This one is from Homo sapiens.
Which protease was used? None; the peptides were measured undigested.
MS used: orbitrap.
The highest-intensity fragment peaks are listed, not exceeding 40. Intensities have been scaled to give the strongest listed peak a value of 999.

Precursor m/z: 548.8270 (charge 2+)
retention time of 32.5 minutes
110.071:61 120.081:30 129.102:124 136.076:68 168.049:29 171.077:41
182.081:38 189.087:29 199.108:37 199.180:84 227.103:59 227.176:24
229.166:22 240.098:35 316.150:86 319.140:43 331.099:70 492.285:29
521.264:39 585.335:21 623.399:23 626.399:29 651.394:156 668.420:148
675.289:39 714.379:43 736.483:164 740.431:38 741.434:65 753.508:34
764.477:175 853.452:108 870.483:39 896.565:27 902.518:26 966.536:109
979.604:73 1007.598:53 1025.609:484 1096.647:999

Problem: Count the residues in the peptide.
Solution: Its length is 9 residues.

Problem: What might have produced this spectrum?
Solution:
  IIRERIPEA (very high)

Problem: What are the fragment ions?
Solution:
  199.180 a2
  227.176 b2
  316.150 y3
  492.285 y8^2
  585.335 y5
  651.394 b5-NH3
  668.420 b5
  714.379 y6
  764.477 b6-NH3
  853.452 y7-NH3
  870.483 y7
  966.536 y8-NH3
  979.604 a8
  1007.598 b8
  1096.647 precursor

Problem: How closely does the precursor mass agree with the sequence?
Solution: Expected m/z 548.8273; deviation -0.5 ppm.

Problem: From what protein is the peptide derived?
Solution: Talin-1 (TLN1, Q9Y490), residues 31 to 39.